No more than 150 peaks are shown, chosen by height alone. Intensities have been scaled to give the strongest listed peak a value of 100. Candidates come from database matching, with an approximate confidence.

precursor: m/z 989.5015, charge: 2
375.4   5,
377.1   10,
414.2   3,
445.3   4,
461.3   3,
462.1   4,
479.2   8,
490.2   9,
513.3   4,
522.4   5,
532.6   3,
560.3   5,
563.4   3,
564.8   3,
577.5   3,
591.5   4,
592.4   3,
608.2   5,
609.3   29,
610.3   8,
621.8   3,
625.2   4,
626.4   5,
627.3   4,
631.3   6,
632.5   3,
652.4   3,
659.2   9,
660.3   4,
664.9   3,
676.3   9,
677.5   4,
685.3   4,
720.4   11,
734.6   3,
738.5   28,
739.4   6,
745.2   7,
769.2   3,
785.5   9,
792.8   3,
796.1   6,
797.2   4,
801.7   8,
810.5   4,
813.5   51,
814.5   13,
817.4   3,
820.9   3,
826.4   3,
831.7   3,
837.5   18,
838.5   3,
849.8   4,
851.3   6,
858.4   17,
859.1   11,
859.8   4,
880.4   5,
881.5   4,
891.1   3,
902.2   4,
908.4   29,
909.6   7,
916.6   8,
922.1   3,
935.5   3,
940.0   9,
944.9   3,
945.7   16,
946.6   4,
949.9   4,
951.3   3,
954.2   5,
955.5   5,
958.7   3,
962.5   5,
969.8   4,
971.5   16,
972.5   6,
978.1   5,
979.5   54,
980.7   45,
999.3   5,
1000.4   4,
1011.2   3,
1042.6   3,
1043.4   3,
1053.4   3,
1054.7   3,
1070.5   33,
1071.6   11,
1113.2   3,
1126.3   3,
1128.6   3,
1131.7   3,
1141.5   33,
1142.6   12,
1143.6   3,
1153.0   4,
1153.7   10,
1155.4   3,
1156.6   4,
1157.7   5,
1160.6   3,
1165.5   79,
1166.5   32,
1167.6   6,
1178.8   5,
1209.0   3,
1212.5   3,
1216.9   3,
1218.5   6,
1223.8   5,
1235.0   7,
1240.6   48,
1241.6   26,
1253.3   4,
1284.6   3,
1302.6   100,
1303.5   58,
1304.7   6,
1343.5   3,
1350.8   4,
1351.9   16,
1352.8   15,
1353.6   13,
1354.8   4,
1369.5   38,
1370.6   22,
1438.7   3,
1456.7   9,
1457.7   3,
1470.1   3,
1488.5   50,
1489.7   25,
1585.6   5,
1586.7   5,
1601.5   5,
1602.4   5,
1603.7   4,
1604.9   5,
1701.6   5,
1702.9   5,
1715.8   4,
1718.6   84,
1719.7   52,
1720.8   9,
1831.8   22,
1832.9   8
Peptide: VYNLWHWAAVESFDIK, probability 0.99
Molecular formula: C96H132N22O24; Error: +5.0 ppm; Matched intensity: 70%; Backbone bonds with an ion: 14 of 15; Order not shown by the fragments: F13-D14
Labelled peaks: b3 = 377.1, b4 = 490.2, y5 = 609.3, y5 isotope = 610.3, b5-NH3 = 659.2, b5-NH3 isotope = 660.3, b5 = 676.3, b5 isotope = 677.5, y6 = 738.5, y6 isotope = 739.4, a6 = 785.5, y13++ = 801.7, b6 = 813.5, b6 isotope = 814.5, y7 = 837.5, y7 isotope = 838.5, y14++ = 858.4, y8 = 908.4, y8 isotope = 909.6, b15++ = 916.6, y15++ = 940.0, y9-NH3 = 962.5, a7 = 971.5, y9 = 979.5, parent-H2O++ = 980.7, b8-NH3 = 1053.4, b8 = 1070.5, b8 isotope = 1071.6, b9 = 1141.5, b9 isotope = 1142.6, y10 = 1165.5, y10 isotope = 1166.5, b10 = 1240.6, b10 isotope = 1241.6, y11-H2O = 1284.6, y11 = 1302.6, y11 isotope = 1303.5, b11 = 1369.5, b11 isotope = 1370.6, b12-H2O = 1438.7, b12 = 1456.7, b12 isotope = 1457.7, y12 = 1488.5, y14 = 1715.8, b14 = 1718.6, b14 isotope = 1719.7, b15 = 1831.8, b15 isotope = 1832.9

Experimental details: The study covers Bathymodiolus thermophilus and Bathymodiolus azoricus. Sample conditions: material: gill tissue. The digestion used trypsin. Fragment m/z values are accurate only to about 0.5.